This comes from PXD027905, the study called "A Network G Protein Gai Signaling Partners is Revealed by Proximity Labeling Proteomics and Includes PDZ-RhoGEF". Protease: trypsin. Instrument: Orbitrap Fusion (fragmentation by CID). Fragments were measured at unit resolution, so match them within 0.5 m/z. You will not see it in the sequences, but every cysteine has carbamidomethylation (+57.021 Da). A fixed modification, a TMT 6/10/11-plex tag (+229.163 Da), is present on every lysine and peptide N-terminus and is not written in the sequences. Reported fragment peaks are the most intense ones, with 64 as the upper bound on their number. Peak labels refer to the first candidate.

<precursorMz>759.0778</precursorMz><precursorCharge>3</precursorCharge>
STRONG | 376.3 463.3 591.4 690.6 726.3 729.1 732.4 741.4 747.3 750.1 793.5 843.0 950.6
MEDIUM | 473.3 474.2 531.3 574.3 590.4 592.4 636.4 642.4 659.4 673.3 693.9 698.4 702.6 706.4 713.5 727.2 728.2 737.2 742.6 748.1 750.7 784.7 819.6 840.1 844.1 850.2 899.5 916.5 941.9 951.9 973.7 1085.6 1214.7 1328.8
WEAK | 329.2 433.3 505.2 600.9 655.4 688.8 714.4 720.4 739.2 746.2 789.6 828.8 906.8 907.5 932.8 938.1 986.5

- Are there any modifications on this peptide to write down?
  No modifications to list.

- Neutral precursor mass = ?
  Mass (neutral) 2274.212 Da, computed as (m/z − 1.00728) × 3.

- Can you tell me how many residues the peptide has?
  A total of 17 residues.

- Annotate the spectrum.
  376.3 → y1
463.3 → y2
531.3 → y7^2
591.4 → y3
592.4 → y3 isotope
642.4 → b4
688.8 → y10^2
690.6 → y4
713.5 → b5
714.4 → b5 isotope
729.1 → b12^2
793.5 → b13^2
819.6 → y5
843.0 → b14^2
899.5 → b7
950.6 → b16^2
986.5 → b8
1085.6 → b9
1214.7 → b10
1328.8 → b11

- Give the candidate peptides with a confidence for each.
  1. LGELAGESVENQEVQSK | confident, 99%

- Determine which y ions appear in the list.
  y1, y2, y3, y4, y5, y7 and y10.

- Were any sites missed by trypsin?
  None.

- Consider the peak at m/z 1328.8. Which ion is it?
  mz=1328.8; ion=b11; description=the first 11 residues (LGELAGESVEN), charge 1+